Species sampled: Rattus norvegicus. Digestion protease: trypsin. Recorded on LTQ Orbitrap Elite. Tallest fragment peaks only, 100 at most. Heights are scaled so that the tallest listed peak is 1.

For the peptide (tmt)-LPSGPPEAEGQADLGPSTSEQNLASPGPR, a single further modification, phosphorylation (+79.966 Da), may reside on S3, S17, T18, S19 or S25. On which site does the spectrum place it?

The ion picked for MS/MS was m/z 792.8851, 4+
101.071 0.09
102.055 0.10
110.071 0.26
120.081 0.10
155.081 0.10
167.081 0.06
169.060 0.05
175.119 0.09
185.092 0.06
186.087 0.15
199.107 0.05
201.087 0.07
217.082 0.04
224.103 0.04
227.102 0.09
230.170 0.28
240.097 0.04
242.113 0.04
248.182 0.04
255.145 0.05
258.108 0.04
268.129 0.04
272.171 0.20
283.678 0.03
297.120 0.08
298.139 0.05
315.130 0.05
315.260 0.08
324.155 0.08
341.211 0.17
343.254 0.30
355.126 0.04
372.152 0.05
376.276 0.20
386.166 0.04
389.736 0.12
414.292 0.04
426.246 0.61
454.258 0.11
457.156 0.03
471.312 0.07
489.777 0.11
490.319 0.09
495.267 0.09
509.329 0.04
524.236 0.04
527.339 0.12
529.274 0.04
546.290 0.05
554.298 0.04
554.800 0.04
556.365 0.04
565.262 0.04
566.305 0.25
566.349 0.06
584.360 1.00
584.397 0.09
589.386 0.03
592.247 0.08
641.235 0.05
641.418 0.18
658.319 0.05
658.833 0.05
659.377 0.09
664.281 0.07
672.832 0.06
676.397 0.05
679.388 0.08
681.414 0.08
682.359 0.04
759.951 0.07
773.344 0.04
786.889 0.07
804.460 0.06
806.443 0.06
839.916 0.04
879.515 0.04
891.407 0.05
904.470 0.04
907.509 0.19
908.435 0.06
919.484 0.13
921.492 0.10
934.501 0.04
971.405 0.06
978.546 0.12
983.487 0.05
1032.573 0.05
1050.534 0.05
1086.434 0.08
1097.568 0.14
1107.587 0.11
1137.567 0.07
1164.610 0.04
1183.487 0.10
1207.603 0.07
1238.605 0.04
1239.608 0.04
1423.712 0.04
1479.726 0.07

The site is S25, and the peptide is written (tmt)-LPSGPPEAEGQADLGPSTSEQNLAS(ph)PGPR. Putting the modification on S25 matches y6 at 664.281 and y8 at 891.407; putting it on S19 does not. y6 at 664.281 and y8 at 891.407 will fit S25 but will not fit T18. Modification at S25 explains y6 at 664.281 and y8 at 891.407; modification at S17 does not.

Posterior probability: 99%
What each peak is: 101.071 = imm. Q; 102.055 = imm. E; 155.081 = int GP; 167.081 = int PS-H2O; 175.119 = y1; 185.092 = int PS; 186.087 = int GQ; 199.107 = int PE-CO; 201.087 = int EA; 217.082 = int SE; 224.103 = int PSG-H2O; 227.102 = int PE; 230.170 = cleaved tag; 240.097 = int EQ-H2O; 242.113 = int PSG; 255.145 = y2-NH3; 258.108 = int EQ; 272.171 = y2; 297.120 = int EGQ-H2O; 298.139 = int PEA; 315.130 = int EGQ; 315.260 = a1; 324.155 = int PPE; 343.254 = b1; 372.152 = int EQN; 386.166 = int AEGQ; 426.246 = y4; 495.267 = y5-H3PO4; 509.329 = b3-H2O; 524.236 = int PPEAE; 527.339 = b3; 556.365 = a4; 565.262 = int PSGPPE; 566.305 = y6-H3PO4; 566.349 = b4-H2O; 584.360 = b4; 664.281 = y6; 679.388 = y7-H3PO4; 681.414 = b5; 879.515 = a7; 891.407 = y8; 907.509 = b7; 921.492 = y9-H3PO4; 978.546 = b8; 1050.534 = y10-H3PO4; 1107.587 = b9; 1137.567 = y11-H3PO4; 1164.610 = b10; 1238.605 = y12-H3PO4; 1239.608 = y12-H3PO4 13C; 1479.726 = y15-H3PO4